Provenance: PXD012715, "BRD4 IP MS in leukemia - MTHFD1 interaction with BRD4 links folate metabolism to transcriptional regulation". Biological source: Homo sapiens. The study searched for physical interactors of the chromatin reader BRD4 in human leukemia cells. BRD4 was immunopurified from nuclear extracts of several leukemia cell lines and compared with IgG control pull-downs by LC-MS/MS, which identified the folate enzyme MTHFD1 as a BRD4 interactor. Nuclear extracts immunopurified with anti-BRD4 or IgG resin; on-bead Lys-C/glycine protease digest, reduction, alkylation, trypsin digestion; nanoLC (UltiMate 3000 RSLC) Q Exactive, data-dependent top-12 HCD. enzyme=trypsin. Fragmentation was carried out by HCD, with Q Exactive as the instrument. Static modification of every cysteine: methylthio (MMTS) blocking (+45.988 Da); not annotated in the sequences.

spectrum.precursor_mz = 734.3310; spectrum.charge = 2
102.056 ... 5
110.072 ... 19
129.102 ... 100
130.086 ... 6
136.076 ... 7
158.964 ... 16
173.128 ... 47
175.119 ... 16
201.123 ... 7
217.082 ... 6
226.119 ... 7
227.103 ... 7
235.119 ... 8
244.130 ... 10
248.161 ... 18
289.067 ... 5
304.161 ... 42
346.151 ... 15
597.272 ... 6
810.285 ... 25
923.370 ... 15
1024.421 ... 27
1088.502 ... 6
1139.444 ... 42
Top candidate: SIKDTICNQDER (99%)
PTMs: only the fixed ones
Molecular formula: C57H98N18O23S2
Theoretical neutral mass: 1466.6494 Da
Precursor mass error: -1.3 ppm
Explained intensity: 52%
Bonds covered: 7 of 11
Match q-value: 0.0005
Protein's organism: Homo sapiens
Assigned peaks:
175.119	y1
304.161	y2
810.285	y6
923.370	y7
1024.421	y8
1139.444	y9
201.123	b2
173.128	a2
217.082	internal DT
244.130	internal KD
102.056	imm. E